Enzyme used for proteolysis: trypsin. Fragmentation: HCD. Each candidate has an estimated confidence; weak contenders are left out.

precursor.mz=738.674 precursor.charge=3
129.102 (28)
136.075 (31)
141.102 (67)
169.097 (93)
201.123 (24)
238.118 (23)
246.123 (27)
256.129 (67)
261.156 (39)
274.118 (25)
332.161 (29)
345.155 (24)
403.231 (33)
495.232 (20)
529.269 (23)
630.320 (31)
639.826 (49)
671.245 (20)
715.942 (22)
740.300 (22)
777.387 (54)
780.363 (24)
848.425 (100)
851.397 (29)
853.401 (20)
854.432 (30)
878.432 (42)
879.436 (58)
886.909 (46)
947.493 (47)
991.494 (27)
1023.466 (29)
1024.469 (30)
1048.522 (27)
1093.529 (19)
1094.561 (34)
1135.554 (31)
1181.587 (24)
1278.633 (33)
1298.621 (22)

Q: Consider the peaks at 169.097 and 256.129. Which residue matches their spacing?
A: The spacing of 87.032 matches serine (S), whose residue mass is 87.032.

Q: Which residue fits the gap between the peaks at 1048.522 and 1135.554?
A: It works out to 87.032, which fits serine (S) (residue mass 87.032).

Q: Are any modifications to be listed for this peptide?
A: Affirmative: oxidation on M17.

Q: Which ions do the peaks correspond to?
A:
261.156 → y2
854.432 → y7
991.494 → y8
1048.522 → y9
1135.554 → y10
1298.621 → y11
851.397 → y15 2+
886.909 → y16 2+
1023.466 → y18 2+
169.097 → b2
256.129 → b3
129.102 → y1-H2O
238.118 → b3-H2O
495.232 → b5-H2O
141.102 → a2
246.123 → int. SW-CO
274.118 → int. SW
345.155 → int. ASW
136.075 → imm Y

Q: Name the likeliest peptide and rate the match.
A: PASWASMNAYSGHSFIM(ox)VNK (prob. 99%)

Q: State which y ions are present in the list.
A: y2, y7, y8, y9, y10, y11, y15, y16 and y18.

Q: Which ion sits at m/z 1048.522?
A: The ion at m/z 1048.522 is y9, corresponding to the last 9 residues (GHSFIMVNK), charge 1+.